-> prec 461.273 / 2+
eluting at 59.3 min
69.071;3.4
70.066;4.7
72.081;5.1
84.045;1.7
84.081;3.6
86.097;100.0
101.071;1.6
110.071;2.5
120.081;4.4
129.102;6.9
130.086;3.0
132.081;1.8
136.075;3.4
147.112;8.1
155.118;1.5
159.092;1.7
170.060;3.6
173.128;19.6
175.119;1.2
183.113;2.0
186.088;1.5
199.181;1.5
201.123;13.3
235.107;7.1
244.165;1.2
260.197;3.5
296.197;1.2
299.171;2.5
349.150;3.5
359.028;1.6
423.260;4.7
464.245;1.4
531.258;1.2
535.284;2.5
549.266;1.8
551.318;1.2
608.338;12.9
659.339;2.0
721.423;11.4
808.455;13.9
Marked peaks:
86.097 → imm L/I
173.128 → a(2)
808.455 → y(7)
201.123 → b(2)
608.338 → y(5)
721.423 → y(6)
147.112 → y(1)
129.102 → y(1)-H2O
423.260 → y(3)
84.081 → imm K-NH3
260.197 → y(2)
349.150 → int(GQY)
136.075 → imm Y
130.086 → y(1)-NH3
299.171 → int(LGQ)
183.113 → b(2)-H2O
84.045 → imm Q-NH3
101.071 → imm Q
186.088 → int(GQ)
551.318 → y(4)
296.197 → b(3)-H2O
Peptide: ISLGQYLK (confidence 99%)
Mods: none
Chemical formula: C43H72N10O12
Calculated mass: 920.5331 Da
Explained intensity: 81%
Cleavages seen: 7 of 7
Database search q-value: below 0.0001
Order not fixed by the main ion series: none

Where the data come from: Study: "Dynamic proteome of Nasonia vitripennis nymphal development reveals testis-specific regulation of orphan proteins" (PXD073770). Sample species: Nasonia vitripennis. For digestion, trypsin was used. Instrument of acquisition: Q Exactive HF.